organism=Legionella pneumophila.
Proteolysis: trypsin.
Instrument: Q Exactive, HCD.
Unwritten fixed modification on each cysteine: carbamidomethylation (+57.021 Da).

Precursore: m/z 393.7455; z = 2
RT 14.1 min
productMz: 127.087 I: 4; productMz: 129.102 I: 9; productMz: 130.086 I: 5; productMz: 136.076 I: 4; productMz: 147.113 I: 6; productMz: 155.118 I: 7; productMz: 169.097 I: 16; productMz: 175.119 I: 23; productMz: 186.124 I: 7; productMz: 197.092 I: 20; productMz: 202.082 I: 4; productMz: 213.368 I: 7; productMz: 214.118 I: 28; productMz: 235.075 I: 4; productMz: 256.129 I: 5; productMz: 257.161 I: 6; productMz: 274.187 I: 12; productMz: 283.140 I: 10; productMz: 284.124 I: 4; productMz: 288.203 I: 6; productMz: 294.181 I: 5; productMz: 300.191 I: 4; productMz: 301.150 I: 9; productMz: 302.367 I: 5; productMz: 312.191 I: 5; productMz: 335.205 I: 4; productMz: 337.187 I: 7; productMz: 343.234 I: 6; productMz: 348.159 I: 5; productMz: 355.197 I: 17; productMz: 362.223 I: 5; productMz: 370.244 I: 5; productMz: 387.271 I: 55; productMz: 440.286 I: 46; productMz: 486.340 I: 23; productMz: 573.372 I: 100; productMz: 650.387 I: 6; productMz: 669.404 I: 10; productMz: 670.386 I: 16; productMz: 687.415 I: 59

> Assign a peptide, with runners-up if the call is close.
VNSVIVR - very strong

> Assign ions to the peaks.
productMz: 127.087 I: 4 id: none; productMz: 129.102 I: 9 id: none; productMz: 130.086 I: 5 id: none; productMz: 136.076 I: 4 id: none; productMz: 147.113 I: 6 id: none; productMz: 155.118 I: 7 id: none; productMz: 169.097 I: 16 id: none; productMz: 175.119 I: 23 id: y(1); productMz: 186.124 I: 7 id: a(2); productMz: 197.092 I: 20 id: b(2)-NH3; productMz: 202.082 I: 4 id: NS internal; productMz: 213.368 I: 7 id: none; productMz: 214.118 I: 28 id: b(2); productMz: 235.075 I: 4 id: none; productMz: 256.129 I: 5 id: none; productMz: 257.161 I: 6 id: y(2)-NH3; productMz: 274.187 I: 12 id: y(2); productMz: 283.140 I: 10 id: b(3)-H2O; productMz: 284.124 I: 4 id: b(3)-NH3; productMz: 288.203 I: 6 id: none; productMz: 294.181 I: 5 id: none; productMz: 300.191 I: 4 id: SVI internal; productMz: 301.150 I: 9 id: b(3); productMz: 302.367 I: 5 id: none; productMz: 312.191 I: 5 id: none; productMz: 335.205 I: 4 id: y(6)-H2O 2+; productMz: 337.187 I: 7 id: none; productMz: 343.234 I: 6 id: none; productMz: 348.159 I: 5 id: none; productMz: 355.197 I: 17 id: none; productMz: 362.223 I: 5 id: none; productMz: 370.244 I: 5 id: y(3)-NH3; productMz: 387.271 I: 55 id: y(3); productMz: 440.286 I: 46 id: none; productMz: 486.340 I: 23 id: y(4); productMz: 573.372 I: 100 id: y(5); productMz: 650.387 I: 6 id: none; productMz: 669.404 I: 10 id: y(6)-H2O; productMz: 670.386 I: 16 id: y(6)-NH3; productMz: 687.415 I: 59 id: y(6)

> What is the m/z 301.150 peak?
The peak at m/z 301.150 comes from b(3), that is, the first 3 residues (VNS), charge 1+.

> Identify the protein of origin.
ABC transporter substrate-binding protein (JBJ86_11130, A0AAN5PKB6), residues 132 to 138; number of other genes with the same peptide: 4.

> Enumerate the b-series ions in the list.
b2 and b3.

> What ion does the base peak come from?
Ion: y(5). m/z: 573.372. Corresponds to the last 5 residues (SVIVR), charge 1+.